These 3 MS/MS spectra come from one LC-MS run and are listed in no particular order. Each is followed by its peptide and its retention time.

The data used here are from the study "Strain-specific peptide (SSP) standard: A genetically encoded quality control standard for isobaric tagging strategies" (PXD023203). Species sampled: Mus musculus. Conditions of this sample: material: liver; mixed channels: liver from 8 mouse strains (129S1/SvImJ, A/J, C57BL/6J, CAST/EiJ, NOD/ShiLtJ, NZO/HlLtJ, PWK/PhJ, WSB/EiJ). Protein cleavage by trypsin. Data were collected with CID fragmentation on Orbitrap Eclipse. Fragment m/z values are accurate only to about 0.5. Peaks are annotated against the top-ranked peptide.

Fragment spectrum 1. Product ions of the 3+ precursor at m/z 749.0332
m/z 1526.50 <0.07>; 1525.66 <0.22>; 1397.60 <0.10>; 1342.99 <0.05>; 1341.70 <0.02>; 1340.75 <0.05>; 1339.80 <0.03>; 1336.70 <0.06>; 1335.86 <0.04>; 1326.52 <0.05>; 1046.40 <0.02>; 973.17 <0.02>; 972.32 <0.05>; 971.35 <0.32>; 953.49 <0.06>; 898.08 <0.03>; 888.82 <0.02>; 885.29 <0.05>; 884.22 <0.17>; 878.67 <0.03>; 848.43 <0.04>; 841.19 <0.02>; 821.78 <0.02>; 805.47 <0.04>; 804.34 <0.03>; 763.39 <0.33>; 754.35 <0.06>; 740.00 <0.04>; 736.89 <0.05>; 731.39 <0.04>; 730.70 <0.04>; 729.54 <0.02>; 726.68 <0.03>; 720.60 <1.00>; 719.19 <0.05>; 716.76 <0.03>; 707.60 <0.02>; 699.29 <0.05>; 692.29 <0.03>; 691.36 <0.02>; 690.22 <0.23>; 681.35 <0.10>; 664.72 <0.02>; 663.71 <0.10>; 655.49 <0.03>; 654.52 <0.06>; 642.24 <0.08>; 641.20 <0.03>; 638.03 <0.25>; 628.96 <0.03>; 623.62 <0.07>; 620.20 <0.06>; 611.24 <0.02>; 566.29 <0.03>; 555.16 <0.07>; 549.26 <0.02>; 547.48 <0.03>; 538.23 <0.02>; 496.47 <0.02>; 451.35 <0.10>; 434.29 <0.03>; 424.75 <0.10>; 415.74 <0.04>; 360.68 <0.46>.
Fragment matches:
- y1, 451.35
- y2, 566.29
- y4, 720.60
- y4^2, 360.68
- y5, 848.43
- y5^2, 424.75
- y10^2, 638.03
- y11^2, 681.35
- b5, 884.22
- b6, 971.35
- b10, 1326.52
- b10^2, 663.71
- b11, 1397.60
- b11^2, 699.29
- b12, 1525.66
- b6-H2O, 953.49
- b11-H2O^2, 690.22
- b5 iso1, 885.29
- b6 iso1, 972.32
- b12 iso1, 1526.50
Candidate sequences:
- [TMTpro]-EDGDYSPNGSAQPGDK[TMTpro]: 99%
tR = 24.2 min

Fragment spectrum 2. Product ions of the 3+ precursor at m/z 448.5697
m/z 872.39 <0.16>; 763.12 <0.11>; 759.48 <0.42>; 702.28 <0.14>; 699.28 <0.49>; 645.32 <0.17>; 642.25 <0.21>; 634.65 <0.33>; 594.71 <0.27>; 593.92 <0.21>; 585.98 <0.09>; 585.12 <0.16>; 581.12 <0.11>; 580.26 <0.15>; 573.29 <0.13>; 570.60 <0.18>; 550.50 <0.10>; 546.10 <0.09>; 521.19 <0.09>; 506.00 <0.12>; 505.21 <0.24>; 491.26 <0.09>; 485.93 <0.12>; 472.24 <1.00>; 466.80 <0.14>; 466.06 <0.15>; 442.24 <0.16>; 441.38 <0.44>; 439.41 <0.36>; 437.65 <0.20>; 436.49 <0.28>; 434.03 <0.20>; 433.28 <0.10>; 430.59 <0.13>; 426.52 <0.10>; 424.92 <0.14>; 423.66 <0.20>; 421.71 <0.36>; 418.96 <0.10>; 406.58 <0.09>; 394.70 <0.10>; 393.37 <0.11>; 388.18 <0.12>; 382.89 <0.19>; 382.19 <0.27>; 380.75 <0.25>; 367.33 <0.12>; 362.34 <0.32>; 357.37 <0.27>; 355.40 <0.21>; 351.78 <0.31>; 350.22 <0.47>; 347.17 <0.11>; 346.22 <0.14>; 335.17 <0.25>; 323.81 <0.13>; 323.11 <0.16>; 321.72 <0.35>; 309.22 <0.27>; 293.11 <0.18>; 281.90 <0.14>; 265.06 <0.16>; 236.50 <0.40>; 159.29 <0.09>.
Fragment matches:
- y2, 335.17
- y3, 472.24
- y4^2, 293.11
- y5, 642.25
- y5^2, 321.72
- y6, 699.28
- y6^2, 350.22
- b1, 362.34
- b3, 645.32
- b4, 702.28
- b4^2, 351.78
- b5, 759.48
- b6, 872.39
- b7^2, 505.21
- b2-H2O, 441.38
- y4 or b8^2, 585.12
- immonium W, 159.29
- b2-H2O iso1, 442.24
Candidate sequences:
- [TMTpro]-GPWGGIHC[Carbamidomethyl]R: 99%
tR = 27.9 min

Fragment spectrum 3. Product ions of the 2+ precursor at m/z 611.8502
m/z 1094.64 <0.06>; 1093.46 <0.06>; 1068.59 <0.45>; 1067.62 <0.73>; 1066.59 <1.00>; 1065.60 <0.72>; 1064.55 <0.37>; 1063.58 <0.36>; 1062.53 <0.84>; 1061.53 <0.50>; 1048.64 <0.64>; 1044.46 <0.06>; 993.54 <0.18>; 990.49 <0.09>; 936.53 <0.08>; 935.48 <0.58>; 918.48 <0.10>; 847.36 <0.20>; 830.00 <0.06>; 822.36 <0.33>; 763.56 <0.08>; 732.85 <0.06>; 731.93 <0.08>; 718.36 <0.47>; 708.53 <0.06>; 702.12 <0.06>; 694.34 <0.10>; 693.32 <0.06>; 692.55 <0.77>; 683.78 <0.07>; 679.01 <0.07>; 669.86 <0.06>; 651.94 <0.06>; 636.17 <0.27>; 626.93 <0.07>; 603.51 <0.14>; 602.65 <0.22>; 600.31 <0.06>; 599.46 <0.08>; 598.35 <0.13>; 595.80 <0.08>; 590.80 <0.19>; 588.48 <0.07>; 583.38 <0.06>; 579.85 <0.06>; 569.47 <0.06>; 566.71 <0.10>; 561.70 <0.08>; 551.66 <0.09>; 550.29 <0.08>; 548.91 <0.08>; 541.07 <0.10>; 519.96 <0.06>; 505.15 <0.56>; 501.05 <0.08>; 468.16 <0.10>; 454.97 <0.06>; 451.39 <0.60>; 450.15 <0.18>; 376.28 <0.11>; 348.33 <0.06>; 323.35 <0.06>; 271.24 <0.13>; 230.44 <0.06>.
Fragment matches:
- y5, 718.36
- y6, 847.36
- b1, 376.28
- b2, 505.15
- b3, 636.17
- b4, 822.36
- b5, 935.48
- b6, 1048.64
- y2-NH3, 271.24
- a1, 348.33
- prec-H2O^2, 602.65
- b5 iso1, 936.53
Candidate sequences:
- [TMTpro]-AEMWLIR: 98%
tR = 84.7 min